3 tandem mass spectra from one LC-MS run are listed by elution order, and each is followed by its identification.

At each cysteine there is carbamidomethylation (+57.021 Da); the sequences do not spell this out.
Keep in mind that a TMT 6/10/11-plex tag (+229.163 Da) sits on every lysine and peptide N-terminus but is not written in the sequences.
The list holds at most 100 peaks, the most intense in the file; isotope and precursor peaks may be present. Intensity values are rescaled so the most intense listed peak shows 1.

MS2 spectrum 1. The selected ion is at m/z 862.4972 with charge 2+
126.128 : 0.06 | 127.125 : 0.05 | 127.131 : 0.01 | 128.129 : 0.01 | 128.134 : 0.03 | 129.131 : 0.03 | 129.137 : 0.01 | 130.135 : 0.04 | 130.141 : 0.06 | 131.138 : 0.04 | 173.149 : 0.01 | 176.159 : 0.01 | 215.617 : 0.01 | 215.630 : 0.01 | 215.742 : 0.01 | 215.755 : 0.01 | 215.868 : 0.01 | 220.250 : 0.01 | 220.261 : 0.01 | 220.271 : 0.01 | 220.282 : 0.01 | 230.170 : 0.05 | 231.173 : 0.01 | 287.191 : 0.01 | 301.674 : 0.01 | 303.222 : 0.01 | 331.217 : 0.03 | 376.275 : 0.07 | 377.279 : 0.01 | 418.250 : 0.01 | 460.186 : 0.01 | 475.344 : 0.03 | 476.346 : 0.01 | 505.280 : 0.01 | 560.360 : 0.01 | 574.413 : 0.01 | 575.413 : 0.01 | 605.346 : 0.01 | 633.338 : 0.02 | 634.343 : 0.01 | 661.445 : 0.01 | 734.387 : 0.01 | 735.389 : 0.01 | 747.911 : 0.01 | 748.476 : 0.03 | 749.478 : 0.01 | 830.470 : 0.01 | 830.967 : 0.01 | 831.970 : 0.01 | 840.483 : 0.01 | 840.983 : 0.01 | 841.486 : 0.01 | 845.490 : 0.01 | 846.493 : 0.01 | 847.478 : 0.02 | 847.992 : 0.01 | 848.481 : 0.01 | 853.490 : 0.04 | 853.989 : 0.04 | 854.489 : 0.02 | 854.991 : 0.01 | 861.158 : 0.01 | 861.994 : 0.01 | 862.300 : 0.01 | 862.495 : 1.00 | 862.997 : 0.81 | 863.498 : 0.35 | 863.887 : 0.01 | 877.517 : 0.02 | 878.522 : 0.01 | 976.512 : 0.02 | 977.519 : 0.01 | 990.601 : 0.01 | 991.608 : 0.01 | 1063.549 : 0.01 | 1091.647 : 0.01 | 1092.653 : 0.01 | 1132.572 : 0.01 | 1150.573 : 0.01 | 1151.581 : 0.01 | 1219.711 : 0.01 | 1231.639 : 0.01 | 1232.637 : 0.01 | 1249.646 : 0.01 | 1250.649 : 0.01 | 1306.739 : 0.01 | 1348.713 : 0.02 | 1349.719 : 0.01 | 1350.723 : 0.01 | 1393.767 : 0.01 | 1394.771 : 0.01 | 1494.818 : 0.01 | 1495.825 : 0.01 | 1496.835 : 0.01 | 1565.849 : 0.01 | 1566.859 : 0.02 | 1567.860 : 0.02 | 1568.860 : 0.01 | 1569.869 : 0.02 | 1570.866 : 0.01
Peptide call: TSSQTLESSVVK
Certainty: 0.99
Could also be: n/a
Order taken from the database: none
Annotated peaks: 376.28 -> y1, 475.34 -> y2, 574.41 -> y3, 661.45 -> y4, 748.48 -> y5, 877.52 -> y6, 990.60 -> y7, 1091.65 -> y8, 1219.71 -> y9, 1306.74 -> y10, 1393.77 -> y11, 331.22 -> b1, 418.25 -> b2, 505.28 -> b3, 633.34 -> b4, 734.39 -> b5, 847.48 -> b6, 976.51 -> b7, 1063.55 -> b8, 1150.57 -> b9, 1249.65 -> b10, 1348.71 -> b11, 1132.57 -> b9-H2O, 1231.64 -> b10-H2O, 303.22 -> a1, 605.35 -> a4, 853.49 -> precursor-H2O++, 862.50 -> precursor++, 230.17 -> intact tag, 126.13 -> tag reporter, 127.13 -> tag reporter, 127.13 -> tag reporter, 128.13 -> tag reporter, 128.13 -> tag reporter, 129.13 -> tag reporter, 129.14 -> tag reporter, 130.14 -> tag reporter, 130.14 -> tag reporter, 131.14 -> tag reporter, 231.17 -> intact tag isotope, 377.28 -> y1 isotope, 476.35 -> y2 isotope, 575.41 -> y3 isotope, 634.34 -> b4 isotope, 735.39 -> b5 isotope, 749.48 -> y5 isotope, 848.48 -> b6 isotope, 853.99 -> precursor-H2O++ isotope, 854.49 -> precursor-H2O++ 2nd isotope, 854.99 -> precursor-H2O++ 3rd isotope, 863.00 -> precursor++ isotope, 863.50 -> precursor++ 2nd isotope, 878.52 -> y6 isotope, 977.52 -> b7 isotope, 991.61 -> y7 isotope, 1092.65 -> y8 isotope, 1151.58 -> b9 isotope, 1232.64 -> b10-H2O isotope, 1250.65 -> b10 isotope, 1349.72 -> b11 isotope, 1350.72 -> b11 2nd isotope, 1394.77 -> y11 isotope

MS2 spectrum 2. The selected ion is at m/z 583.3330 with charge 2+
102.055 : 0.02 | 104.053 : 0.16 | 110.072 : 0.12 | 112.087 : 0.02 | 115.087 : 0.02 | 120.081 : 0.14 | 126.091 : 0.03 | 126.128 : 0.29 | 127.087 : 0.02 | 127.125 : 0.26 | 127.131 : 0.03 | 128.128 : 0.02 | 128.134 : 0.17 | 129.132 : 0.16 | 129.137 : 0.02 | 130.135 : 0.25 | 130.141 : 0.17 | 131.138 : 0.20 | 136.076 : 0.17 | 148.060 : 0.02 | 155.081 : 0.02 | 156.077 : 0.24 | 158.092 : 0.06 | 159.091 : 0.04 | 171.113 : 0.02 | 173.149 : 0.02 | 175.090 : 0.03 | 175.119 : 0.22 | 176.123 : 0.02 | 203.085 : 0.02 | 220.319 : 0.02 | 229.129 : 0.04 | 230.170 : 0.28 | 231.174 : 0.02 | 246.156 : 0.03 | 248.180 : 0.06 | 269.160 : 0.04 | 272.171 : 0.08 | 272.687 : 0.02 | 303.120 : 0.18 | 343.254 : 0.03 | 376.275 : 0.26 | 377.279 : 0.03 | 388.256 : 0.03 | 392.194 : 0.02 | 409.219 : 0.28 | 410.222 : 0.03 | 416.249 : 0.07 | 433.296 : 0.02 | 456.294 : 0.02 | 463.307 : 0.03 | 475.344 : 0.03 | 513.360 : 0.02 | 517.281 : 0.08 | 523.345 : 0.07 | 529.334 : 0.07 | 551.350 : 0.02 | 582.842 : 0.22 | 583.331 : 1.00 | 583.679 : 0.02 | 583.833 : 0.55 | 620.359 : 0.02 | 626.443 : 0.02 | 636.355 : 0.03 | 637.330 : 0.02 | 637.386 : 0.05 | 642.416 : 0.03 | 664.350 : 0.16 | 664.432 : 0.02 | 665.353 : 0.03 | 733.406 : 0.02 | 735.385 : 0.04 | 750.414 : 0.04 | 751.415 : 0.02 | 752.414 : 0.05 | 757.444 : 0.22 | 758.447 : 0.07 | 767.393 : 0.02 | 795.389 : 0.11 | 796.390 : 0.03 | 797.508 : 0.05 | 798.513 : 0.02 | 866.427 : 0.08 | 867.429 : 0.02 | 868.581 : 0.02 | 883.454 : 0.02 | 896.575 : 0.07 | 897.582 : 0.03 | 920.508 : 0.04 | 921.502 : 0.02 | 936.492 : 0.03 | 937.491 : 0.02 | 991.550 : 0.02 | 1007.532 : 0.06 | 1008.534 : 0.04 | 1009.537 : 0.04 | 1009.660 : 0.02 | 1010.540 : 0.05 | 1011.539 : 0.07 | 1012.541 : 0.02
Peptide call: WLIN[+0.9840]YAR
Certainty: 0.99
Could also be: n/a
Order taken from the database: none
Annotated peaks: 175.12 -> y1, 246.16 -> y2, 409.22 -> y3, 637.33 -> y5, 750.41 -> y6, 416.25 -> b1, 529.33 -> b2, 642.42 -> b3, 757.44 -> b4, 920.51 -> b5, 991.55 -> b6, 158.09 -> y1-NH3, 229.13 -> y2-NH3, 392.19 -> y3-NH3, 388.26 -> a1, 583.33 -> precursor++, 112.09 -> imm. R-NH3, 136.08 -> imm. Y, 159.09 -> imm. W, 230.17 -> intact tag, 126.13 -> tag reporter, 127.13 -> tag reporter, 127.13 -> tag reporter, 128.13 -> tag reporter, 128.13 -> tag reporter, 129.13 -> tag reporter, 129.14 -> tag reporter, 130.14 -> tag reporter, 130.14 -> tag reporter, 131.14 -> tag reporter, 176.12 -> y1 isotope, 231.17 -> intact tag isotope, 410.22 -> y3 isotope, 583.83 -> precursor++ isotope, 751.42 -> y6 isotope, 758.45 -> b4 isotope

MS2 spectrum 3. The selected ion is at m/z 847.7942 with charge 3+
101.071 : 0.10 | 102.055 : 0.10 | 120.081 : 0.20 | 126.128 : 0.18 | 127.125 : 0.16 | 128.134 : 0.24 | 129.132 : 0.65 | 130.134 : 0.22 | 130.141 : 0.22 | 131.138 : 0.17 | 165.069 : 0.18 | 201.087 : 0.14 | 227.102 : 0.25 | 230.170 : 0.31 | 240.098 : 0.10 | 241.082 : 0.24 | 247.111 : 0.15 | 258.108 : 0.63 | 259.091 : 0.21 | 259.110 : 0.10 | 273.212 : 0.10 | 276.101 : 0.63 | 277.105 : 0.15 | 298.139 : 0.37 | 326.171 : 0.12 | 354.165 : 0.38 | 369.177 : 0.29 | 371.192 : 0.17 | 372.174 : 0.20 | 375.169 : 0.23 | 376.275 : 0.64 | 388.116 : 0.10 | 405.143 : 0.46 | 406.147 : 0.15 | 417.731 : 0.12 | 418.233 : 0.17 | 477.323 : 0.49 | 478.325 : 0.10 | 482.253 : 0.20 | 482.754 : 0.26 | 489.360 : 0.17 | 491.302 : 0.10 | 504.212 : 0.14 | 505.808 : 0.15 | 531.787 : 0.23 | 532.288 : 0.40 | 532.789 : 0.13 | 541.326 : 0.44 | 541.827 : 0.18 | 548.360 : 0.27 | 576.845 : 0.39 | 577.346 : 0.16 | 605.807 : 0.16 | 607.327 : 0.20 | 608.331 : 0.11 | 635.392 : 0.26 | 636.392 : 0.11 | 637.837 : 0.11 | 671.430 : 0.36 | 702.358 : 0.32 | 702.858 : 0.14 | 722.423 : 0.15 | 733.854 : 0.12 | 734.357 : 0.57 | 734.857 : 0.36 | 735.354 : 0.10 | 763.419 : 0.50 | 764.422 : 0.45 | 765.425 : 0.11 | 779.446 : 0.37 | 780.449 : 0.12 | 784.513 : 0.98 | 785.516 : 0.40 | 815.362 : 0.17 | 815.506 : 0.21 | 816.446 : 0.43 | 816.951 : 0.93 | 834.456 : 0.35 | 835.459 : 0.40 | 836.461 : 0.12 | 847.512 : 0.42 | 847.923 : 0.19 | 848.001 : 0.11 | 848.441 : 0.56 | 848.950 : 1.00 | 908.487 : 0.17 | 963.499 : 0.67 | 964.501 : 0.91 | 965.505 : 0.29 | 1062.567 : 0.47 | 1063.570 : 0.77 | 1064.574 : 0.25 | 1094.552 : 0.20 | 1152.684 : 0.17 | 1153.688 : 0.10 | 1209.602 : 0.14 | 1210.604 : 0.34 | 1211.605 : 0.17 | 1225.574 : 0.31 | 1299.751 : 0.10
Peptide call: SLGAILPEAAFM[+15.9949]GEEGSSATK as its M+1 isotope
Certainty: 0.90
Could also be: n/a
Order taken from the database: S1-I5, P7-A10, G13-E14
Annotated peaks: 376.28 -> y1, 477.32 -> y2, 548.36 -> y3, 635.39 -> y4, 722.42 -> y5, 779.45 -> y6, 908.49 -> y7, 1094.55 -> y9, 671.43 -> b5, 784.51 -> b6, 1152.68 -> b10, 1299.75 -> b11, 102.06 -> imm. E, 120.08 -> imm. F, 230.17 -> intact tag, 126.13 -> tag reporter, 127.13 -> tag reporter, 128.13 -> tag reporter, 129.13 -> tag reporter, 130.13 -> tag reporter, 130.14 -> tag reporter, 131.14 -> tag reporter, 478.33 -> y2 isotope, 636.39 -> y4 isotope, 780.45 -> y6 isotope, 785.52 -> b6 isotope, 1153.69 -> b10 isotope

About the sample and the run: The sample derives from Oceanidesulfovibrio marinus. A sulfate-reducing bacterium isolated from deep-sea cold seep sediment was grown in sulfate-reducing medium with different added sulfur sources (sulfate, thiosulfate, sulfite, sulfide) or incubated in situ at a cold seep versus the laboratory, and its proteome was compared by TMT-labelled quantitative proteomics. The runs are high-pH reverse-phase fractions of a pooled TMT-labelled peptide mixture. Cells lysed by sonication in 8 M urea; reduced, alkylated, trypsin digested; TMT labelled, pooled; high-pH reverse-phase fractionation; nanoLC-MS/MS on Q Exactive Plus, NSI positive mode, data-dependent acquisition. Conditions of this sample: run type: fraction series; strain: CS1; material: cells. Proteolysis was carried out with trypsin. Fragmentation was carried out by HCD, with Q Exactive Plus as the instrument.